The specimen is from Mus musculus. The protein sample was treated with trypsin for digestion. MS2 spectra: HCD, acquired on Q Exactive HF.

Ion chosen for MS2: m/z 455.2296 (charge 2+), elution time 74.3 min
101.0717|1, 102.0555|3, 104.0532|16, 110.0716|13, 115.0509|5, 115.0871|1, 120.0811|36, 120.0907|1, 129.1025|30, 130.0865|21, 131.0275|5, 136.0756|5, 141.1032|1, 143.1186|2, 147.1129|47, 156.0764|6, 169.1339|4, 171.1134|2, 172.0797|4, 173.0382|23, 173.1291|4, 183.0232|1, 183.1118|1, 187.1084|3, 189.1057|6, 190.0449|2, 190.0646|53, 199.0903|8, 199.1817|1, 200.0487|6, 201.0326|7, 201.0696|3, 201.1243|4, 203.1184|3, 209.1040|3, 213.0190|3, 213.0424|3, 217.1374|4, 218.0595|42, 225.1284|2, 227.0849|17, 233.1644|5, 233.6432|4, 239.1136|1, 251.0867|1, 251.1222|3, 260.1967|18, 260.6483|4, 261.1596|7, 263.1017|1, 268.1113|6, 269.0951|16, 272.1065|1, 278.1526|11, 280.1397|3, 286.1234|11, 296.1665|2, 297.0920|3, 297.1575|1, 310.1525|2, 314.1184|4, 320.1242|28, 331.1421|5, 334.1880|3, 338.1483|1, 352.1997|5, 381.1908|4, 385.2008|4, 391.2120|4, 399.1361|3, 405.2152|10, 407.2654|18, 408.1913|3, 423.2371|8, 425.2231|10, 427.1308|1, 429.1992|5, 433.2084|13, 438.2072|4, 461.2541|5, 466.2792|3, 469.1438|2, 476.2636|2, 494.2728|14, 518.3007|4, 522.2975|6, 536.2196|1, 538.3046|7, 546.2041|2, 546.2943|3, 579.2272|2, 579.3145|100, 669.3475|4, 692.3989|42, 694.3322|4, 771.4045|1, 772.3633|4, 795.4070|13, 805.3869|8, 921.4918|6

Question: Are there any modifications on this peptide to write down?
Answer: No.

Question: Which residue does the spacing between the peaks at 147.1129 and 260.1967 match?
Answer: Spacing 113.0838 -> leucine or isoleucine (L/I), residue mass 113.0841.

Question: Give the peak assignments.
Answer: imm(F) at 120.0811; y1-H2O at 129.1025; y1-NH3 at 130.0865; int. IG-CO at 143.1186; y1 at 147.1129; int. IG at 171.1134; a2 at 190.0646; b2-H2O at 200.0487; b2-NH3 at 201.0326; b2 at 218.0595; int. FL-CO at 233.1644; y2 at 260.1967; int. FL at 261.1596; int. DF at 263.1017; b3-NH3 at 314.1184; int. GDF at 320.1242; b3 at 331.1421; y3 at 407.2654; int. IGDF at 433.2084; y4 at 522.2975; y5 at 579.3145; y6 at 692.3989; y7 at 795.4070

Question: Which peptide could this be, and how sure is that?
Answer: NCIGDFLK (prob. 99%)

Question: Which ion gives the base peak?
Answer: At m/z 579.3145: y5, corresponding to the last 5 residues (GDFLK), charge 1+.

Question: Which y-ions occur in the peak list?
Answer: y1, y2, y3, y4, y5, y6 and y7.

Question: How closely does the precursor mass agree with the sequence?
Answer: The expected m/z is 455.2286, making the error +2.3 ppm.